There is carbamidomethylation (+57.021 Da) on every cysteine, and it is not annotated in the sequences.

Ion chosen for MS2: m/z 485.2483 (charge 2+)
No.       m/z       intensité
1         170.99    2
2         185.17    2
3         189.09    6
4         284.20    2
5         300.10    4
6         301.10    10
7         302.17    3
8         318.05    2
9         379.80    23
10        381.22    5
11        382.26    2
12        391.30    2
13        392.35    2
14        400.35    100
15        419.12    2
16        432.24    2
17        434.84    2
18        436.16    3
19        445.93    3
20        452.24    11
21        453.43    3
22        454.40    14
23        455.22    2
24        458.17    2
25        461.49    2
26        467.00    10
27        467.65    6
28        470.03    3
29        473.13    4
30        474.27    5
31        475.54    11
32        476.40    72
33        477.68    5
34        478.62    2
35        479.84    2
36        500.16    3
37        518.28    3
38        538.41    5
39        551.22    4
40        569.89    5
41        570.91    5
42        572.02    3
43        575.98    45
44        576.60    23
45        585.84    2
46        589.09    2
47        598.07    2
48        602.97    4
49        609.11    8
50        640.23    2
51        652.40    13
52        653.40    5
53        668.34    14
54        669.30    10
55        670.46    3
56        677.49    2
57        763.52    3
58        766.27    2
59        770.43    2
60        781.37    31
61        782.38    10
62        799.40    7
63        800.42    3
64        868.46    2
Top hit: TSETVASFK
Estimated probability: 99%
Formula: C42H68N10O16
Bond coverage: 6 of 8
Neutral mass: 968.482 Da
Ion assignments:
| m/z | ion |
|---|---|
| 189.09 | b2 |
| 300.10 | b3-H2O |
| 301.10 | b3-NH3 |
| 318.05 | b3 |
| 381.22 | y3 |
| 382.26 | y3 13C |
| 452.24 | y4 |
| 453.43 | y4 13C |
| 476.40 | precursor-H2O++ |
| 500.16 | b5-H2O |
| 518.28 | b5 |
| 551.22 | y5 |
| 652.40 | y6 |
| 653.40 | y6 13C |
| 781.37 | y7 |
| 782.38 | y7 13C |
| 868.46 | y8 |

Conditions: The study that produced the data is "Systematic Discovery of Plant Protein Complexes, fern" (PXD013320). Taxon: Ceratopteris richardii. The sample: run type: fraction series; material: frond extract; extract: native extract, size exclusion chromatography. Digestion enzyme: trypsin. Instrument of acquisition: Orbitrap Fusion. Fragment m/z values are accurate only to about 0.5.